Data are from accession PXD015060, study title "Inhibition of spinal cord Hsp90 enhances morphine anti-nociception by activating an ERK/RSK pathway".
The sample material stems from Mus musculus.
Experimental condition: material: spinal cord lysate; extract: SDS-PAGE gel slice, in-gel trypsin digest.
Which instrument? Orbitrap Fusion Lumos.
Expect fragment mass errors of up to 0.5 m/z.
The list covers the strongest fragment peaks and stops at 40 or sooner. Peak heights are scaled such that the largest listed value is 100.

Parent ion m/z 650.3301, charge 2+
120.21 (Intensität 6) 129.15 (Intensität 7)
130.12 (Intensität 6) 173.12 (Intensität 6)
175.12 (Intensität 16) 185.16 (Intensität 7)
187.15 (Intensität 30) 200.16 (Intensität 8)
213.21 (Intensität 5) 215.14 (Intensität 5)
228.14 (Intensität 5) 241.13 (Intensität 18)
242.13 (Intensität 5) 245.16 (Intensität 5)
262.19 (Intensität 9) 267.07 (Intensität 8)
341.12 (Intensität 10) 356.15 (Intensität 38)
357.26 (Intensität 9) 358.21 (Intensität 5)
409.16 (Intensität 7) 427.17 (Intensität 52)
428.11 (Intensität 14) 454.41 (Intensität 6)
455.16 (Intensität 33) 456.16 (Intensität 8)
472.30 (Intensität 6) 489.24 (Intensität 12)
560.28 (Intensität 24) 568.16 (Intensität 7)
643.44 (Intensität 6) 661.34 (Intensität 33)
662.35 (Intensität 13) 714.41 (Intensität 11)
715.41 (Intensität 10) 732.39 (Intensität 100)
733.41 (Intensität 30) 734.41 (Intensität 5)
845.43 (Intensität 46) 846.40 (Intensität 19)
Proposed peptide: [Ammonia-loss]-QEDVIATANLSR, 0.99
Modified residues: ammonia loss on the N-terminus
Formula: C54H90N16O21
Precursor error: -0.8 ppm
Share of listed intensity explained: 77%
Precursor neutral mass: 1298.646 Da
Identified fragments:
m/z 175.12: y1
m/z 262.19: y2
m/z 489.24: y4
m/z 560.28: y5
m/z 661.34: y6
m/z 732.39: y7
m/z 845.43: y8
m/z 241.13: b2
m/z 356.15: b3
m/z 455.16: b4
m/z 568.16: b5
m/z 245.16: y2-NH3
m/z 472.30: y4-NH3
m/z 643.44: y6-H2O
m/z 714.41: y7-H2O
m/z 213.21: a2
m/z 427.17: a4
m/z 357.26: b3 isotope
m/z 456.16: b4 isotope
m/z 662.35: y6 isotope
m/z 733.41: y7 isotope
m/z 846.40: y8 isotope